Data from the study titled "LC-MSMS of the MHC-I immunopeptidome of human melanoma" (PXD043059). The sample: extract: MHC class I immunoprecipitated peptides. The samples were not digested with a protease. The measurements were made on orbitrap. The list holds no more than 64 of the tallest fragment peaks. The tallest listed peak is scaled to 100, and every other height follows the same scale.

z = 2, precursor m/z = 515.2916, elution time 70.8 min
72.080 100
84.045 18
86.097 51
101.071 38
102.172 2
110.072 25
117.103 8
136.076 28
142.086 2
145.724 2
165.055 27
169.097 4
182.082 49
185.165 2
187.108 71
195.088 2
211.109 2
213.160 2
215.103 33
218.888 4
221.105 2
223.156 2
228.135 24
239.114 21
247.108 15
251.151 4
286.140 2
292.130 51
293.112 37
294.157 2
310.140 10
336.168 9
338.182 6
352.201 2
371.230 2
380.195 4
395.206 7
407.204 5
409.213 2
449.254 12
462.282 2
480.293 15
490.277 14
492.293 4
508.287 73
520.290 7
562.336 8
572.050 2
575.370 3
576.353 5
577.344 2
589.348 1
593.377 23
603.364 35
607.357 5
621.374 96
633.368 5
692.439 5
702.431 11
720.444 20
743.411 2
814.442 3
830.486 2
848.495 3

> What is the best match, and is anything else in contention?
* HTVGLIVQY: 99%

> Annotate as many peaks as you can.
72.080 [immonium V], 621.374 [b6], 508.287 [b5], 86.097 [immonium L/I], 292.130 [y2-H2O], 182.082 [y1], 101.071 [immonium Q], 293.112 [y2-NH3], 603.364 [b6-H2O], 136.076 [immonium Y], 110.072 [immonium H], 228.135 [internal-VQ], 593.377 [a6], 239.114 [b2], 720.444 [b7], 84.045 [immonium Q-NH3], 480.293 [a5], 490.277 [b5-H2O], 702.431 [b7-H2O], 310.140 [y2], 395.206 [b4], 338.182 [b3], 848.495 [b8], 371.230 [internal-TVGL], 221.105 [b2-H2O], 185.165 [internal-IV-CO], 213.160 [internal-IV], 830.486 [b8-H2O], 409.213 [y3]

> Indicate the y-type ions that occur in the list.
y1, y2 and y3.

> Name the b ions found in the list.
b2, b3, b4, b5, b6, b7 and b8.

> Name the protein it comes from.
Inositol polyphosphate 4-phosphatase type II (INPP4B, O15327), residues 657 to 665.